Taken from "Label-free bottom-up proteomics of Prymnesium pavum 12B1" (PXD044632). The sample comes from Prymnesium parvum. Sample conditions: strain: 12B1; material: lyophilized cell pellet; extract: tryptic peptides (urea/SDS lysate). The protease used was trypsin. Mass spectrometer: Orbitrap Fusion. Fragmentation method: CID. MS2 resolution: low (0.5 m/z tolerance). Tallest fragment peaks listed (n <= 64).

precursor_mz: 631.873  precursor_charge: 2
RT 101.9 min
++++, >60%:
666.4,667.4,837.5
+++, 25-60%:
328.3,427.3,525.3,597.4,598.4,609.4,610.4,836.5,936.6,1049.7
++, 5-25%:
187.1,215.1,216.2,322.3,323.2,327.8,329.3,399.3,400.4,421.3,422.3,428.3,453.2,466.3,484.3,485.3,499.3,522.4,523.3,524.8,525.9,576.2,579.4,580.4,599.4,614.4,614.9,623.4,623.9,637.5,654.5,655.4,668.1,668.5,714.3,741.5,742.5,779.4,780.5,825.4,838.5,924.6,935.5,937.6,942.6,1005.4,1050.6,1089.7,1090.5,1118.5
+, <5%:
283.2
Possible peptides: {"TLLVGLGSTVFR": 0.99}
Calculated monoisotopic mass: 1261.7394 Da
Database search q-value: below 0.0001
Protein: EF-hand domain-containing protein (AB1Y20_013672, A0AB34IHZ3)
Protein positions: 182-193
Measured neutral mass: 1261.731 Da
Order taken from the database: T1-L2, F11-R12
Fragment assignments: a(2) (187.1), b(2) (215.1), y(2) (322.3), b(3) (328.3), a(4) (399.3), y(3) (421.3), b(4) (427.3), b(5)-H2O (466.3), b(5) (484.3), y(4) (522.4), y(10)++ (525.3), b(6)-H2O (579.4), b(6) (597.4), y(5) (609.4), b(7) (654.5), y(6) (666.4), b(8) (741.5), y(7) (779.4), y(8) (836.5), y(9) (935.5)